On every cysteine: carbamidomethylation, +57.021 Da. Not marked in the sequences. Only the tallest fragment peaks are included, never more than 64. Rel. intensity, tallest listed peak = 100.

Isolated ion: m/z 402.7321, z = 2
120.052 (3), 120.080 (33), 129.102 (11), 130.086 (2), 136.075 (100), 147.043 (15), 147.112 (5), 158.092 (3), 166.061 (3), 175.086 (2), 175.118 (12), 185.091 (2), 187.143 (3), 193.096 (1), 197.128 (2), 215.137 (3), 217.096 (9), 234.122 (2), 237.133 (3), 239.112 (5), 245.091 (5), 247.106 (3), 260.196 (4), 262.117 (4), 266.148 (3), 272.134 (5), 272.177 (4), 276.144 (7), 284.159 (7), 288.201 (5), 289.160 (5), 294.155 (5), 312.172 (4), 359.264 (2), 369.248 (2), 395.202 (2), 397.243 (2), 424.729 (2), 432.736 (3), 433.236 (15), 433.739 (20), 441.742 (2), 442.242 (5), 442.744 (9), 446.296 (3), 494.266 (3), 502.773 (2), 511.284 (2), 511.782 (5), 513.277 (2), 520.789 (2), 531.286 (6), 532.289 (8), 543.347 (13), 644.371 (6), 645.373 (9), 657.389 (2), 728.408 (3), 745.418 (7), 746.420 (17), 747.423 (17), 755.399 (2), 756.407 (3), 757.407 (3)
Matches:
1. FNPSVLK (0.99)
Modifications: none
Elemental formula: C38H61N9O10
Calculated monoisotopic mass: 803.4541 Da
Precursor mass error: -5.6 ppm
Bonds covered: 6 of 6
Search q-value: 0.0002
Neutral mass: 803.450 Da
Order taken from the database: none
Ion assignments: 120.08 imm F, 129.10 y1-H2O, 130.09 y1-NH3, 147.11 y1, 215.14 y4-NH3++, 234.12 a2, 245.09 b2-NH3, 260.20 y2, 262.12 b2, 272.18 y5++, 359.26 y3, 446.30 y4, 543.35 y5, 657.39 y6

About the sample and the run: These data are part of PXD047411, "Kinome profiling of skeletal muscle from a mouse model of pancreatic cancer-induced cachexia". The specimen is from Mus musculus. Sample conditions: strain: C57BL/6J; material: quadriceps muscle; extract: multiplexed kinase inhibitor bead enrichment. Peptides were produced with trypsin as the protease. The spectra come from Q Exactive HF, and fragmentation was by HCD.